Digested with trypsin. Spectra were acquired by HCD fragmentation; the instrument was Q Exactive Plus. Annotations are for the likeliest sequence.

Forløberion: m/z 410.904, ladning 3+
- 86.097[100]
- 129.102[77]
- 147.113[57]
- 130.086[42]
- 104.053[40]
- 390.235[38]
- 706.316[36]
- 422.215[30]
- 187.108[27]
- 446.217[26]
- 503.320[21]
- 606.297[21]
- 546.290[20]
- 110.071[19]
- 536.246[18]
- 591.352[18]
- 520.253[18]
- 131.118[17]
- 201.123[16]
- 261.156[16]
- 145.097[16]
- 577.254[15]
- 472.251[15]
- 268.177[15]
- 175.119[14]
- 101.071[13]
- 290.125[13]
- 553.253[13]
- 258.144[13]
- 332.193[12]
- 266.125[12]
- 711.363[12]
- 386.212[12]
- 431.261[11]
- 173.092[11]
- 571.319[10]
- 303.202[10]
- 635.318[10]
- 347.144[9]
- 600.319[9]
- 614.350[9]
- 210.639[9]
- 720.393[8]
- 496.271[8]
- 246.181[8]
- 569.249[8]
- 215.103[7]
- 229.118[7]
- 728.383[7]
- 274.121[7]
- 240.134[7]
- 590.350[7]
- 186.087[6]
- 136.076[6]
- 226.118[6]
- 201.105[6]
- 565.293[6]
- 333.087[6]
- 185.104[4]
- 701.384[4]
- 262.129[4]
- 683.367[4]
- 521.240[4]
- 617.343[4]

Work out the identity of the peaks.
y1 +K 147.113
y2 +V 246.181
y3 +G 303.202
y4 +S 390.235
y5 +I 503.320
b5 600.319
b6 +Q 728.383
y1-H2O 129.102
y1-NH3 130.086
y4-NH3^2+ 187.108
y6-NH3 614.350
y7-NH3 701.384
b2-NH3 268.177
b4-NH3 496.271
b6-NH3 711.363
int(ISG-H2O) 240.134
int(ISG) 258.144
immonium L/I 86.097
immonium Q 101.071
immonium M 104.053

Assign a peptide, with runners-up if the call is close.
KRPMSQISGVK (confidence 99%)

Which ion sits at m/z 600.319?
For m/z 600.319, the assignment is b5: the first 5 residues (KRPMS), charge 1+.

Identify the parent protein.
3',5'-cyclic-AMP phosphodiesterase 4D (Pde4d, Q01063), residues 297 to 307.

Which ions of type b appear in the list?
b5 and b6.